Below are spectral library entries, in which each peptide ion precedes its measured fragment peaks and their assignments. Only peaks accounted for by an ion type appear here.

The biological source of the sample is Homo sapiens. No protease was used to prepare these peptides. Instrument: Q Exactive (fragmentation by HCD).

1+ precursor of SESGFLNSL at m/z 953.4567
86.0970	61	Imm-L/I
120.0809	42	Imm-F
201.1243	18	y2-H2O
202.0822	26	int. NS
217.0818	19	b2
219.1341	16	y2
228.1344	39	int. LN
292.1290	68	int. SGF
315.1657	39	y3-H2O
333.1768	22	y3
343.1244	36	b4-H2O
361.1369	15	b4
405.2135	39	int. SGFL
428.2511	23	y4-H2O
446.2621	30	y4
480.2086	49	a5
490.1931	100	b5-H2O
508.2036	75	b5
593.2904	35	a6
603.2770	71	b6-H2O
621.2863	46	b6
717.3200	16	b7-H2O
718.3047	31	b7-NH3
720.3554	21	y7-NH3
735.3286	18	b7
737.3824	17	y7
822.3586	25	b8
935.4431	18	prec-H2O
936.4323	18	prec-NH3
Est. probability: 98%